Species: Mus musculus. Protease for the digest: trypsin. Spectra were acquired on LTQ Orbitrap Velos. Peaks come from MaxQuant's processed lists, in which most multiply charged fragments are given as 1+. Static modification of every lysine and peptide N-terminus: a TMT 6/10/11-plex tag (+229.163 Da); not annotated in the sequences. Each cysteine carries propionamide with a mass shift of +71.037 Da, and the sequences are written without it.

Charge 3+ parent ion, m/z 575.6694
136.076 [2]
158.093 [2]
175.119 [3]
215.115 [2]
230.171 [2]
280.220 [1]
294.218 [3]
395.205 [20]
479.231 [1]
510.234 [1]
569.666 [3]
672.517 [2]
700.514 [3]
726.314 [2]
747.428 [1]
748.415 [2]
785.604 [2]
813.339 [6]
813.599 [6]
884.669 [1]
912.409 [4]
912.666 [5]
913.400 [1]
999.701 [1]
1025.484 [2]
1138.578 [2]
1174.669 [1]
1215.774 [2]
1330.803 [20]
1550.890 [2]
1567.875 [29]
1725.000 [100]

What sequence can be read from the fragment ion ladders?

The precursor has m/z 575.6694 and charge 3+, which gives a neutral mass of 1723.986 Da.

y series, read from the C-terminus, beginning at water plus a proton (19.018):
y1 175.119: +156.101 = R
y3 395.205: +220.086 = possibly G + Y
y4 510.234: +115.029 = D
y6 726.314: +216.080 = possibly D + T, or E + S
y7 813.339: +87.025 = S
y8 912.409: +99.070 = V
y9 1025.484: +113.075 = L/I
y10 1138.578: +113.094 = L/I
How far from the last y ion to MH+? 586.42 = K(+229.16) with the terminal +229.16

The b-ion series, read from the N-terminus, with a start of 1.007 (one proton):
b2 700.514: +699.507 = possibly K(+229.16) + L/I, after taking off the terminal +229.16
b3 813.599: +113.085 = L/I
b4 912.666: +99.067 = V
b5 999.701: +87.035 = S
b7 1215.774: +216.073 = possibly D + T, or E + S
b8 1330.803: +115.029 = D
b10 1550.890: +220.087 = possibly G + Y
Difference between MH+ less water and the last b ion: 156.09 = R

From these steps alone: KLLVS<216.073>D<220.087>R. Mass does not tell L from I, so L stands for either.

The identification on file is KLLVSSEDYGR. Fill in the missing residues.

216.073 = SE (calculated 216.075)
220.087 = YG (calculated 220.085)
Total: 1723.987 Da calculated, 1723.986 Da from the precursor.

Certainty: high, 99%
Identified fragments:
  175.119 y1
  395.205 y3
  510.234 y4
  726.314 y6
  813.339 y7
  912.409 y8
  1025.484 y9
  1138.578 y10
  294.218 b1 2+
  700.514 b2
  813.599 b3
  912.666 b4
  999.701 b5
  1215.774 b7
  1330.803 b8
  1550.890 b10
  158.093 y1-NH3
  215.115 y2-NH3
  672.517 a2
  785.604 a3
  884.669 a4
  569.666 precursor-H2O 3+
  1725.000 precursor
  136.076 Y immonium
  230.171 intact tag